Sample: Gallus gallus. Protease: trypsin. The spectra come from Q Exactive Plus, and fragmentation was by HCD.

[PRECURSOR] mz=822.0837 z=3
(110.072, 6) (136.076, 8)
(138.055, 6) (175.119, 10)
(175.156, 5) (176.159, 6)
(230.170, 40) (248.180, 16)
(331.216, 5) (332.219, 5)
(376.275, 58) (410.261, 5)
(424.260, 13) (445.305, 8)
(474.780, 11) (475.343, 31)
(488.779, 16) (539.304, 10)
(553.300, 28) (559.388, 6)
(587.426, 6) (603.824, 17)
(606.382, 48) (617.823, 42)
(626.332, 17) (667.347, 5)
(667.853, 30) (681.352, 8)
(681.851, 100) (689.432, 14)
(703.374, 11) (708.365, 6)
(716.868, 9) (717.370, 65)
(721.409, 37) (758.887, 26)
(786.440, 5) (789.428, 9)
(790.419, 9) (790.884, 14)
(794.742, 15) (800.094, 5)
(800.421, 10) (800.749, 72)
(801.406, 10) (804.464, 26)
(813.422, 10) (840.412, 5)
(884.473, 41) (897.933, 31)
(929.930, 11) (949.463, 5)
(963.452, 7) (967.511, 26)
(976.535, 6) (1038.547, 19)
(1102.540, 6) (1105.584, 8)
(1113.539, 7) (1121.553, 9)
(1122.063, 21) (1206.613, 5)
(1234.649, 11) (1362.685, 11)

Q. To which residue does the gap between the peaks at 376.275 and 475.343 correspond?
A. A difference of 99.068 is observed; it matches valine (V), residue mass 99.068.

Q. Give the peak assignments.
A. 376.275 (y1 +K(+229.16)); 475.343 (y2 +V); 606.382 (y3 +M); 721.409 (y4 +D); 884.473 (y5 +Y); 1102.540 (y7 +AM(+15.99)); 587.426 (b1 +(+229.16)-K(+229.16)); 424.260 (b3++ +ME); 488.779 (b4++ +E); 1105.584 (b5 +E); 553.300 (b5++); 617.823 (b6++ +E); 1362.685 (b7 +Q); 681.851 (b7++); 717.370 (b8++ +A); 790.884 (b9++ +M(+15.99)); 929.930 (b11++ +YD); 967.511 (y6-CH4SO); 1038.547 (y7-CH4SO); 708.365 (b8-H2O++); 800.749 (precursor-CH4SO+++); 136.076 (imm(Y)); 230.170 (whole tag)

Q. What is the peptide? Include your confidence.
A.
  (+229.16)-K(+229.16)MEEEEQAM(+15.99)YDMVK(+229.16): confident

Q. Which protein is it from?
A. LEM domain-containing protein 2 (LEMD2, A0A8V1AFN1), residues 615 to 628.

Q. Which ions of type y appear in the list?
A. y1, y2, y3, y4, y5 and y7.

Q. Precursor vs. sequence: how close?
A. The deviation from the calculated m/z of 822.0841 is -0.5 ppm.